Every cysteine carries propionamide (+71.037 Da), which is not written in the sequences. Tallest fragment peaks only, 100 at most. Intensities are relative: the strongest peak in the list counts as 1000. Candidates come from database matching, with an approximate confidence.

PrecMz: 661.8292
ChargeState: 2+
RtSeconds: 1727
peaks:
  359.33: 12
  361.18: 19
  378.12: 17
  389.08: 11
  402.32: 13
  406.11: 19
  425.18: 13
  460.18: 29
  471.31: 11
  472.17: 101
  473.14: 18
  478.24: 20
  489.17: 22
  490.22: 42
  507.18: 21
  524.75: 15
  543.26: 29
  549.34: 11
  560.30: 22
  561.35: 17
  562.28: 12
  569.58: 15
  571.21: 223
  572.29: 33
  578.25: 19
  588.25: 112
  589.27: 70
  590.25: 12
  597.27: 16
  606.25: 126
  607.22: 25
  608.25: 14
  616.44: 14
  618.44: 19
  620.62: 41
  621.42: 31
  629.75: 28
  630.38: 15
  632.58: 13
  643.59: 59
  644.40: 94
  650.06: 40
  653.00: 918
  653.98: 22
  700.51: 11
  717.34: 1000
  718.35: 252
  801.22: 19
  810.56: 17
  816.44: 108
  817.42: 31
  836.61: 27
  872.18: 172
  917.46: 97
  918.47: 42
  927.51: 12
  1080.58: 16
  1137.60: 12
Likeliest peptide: QGGYTVPAM[+15.9949]NLR
Est. probability: 0.99
Mods: oxidation on M9 | Elemental formula: C56H91N17O18S | Error: -0.8 ppm | Intensity explained: 66% | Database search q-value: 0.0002
Marked peaks: 489.17 is b(5)-H2O | 490.22 is b(5)-NH3 | 507.18 is b(5) | 560.30 is y(10)-H2O 2+ | 588.25 is b(6)-H2O | 606.25 is b(6) | 607.22 is b(6) iso1 | 653.00 is precursor-H2O 2+ | 717.34 is y(6) | 718.35 is y(6) iso1 | 816.44 is y(7) | 817.42 is y(7) iso1 | 917.46 is y(8) | 918.47 is y(8) iso1

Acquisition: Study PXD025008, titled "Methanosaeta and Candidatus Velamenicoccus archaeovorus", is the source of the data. Conditions of this sample: run type: fraction series; organism: Methanosaeta and Candidatus Velamenicoccus archaeovorus (enrichment culture); material: cells; medium: methanogenic medium with limonene as carbon source; extract: 10 000 S pellet (10kS cells); fraction: gel slice 02. Proteins were subjected to digestion with trypsin. Measured on LTQ Orbitrap Velos (CID). Fragment m/z values are accurate only to about 0.5.